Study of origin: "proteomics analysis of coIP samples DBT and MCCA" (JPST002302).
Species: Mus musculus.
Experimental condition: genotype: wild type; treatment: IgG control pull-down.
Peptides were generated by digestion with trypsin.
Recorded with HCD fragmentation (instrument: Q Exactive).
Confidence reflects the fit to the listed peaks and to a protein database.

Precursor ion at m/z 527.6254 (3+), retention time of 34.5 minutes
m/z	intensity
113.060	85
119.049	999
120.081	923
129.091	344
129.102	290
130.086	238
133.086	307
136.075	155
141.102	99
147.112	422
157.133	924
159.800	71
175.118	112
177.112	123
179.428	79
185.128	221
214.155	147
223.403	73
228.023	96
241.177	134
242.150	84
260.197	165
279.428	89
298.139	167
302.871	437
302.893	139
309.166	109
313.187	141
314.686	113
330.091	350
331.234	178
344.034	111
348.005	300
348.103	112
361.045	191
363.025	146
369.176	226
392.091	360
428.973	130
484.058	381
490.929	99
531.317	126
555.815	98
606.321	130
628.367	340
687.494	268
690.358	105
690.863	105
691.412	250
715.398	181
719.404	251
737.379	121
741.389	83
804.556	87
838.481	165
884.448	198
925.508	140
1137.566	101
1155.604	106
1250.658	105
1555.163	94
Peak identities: nothing assigned
Match: no peptide assigned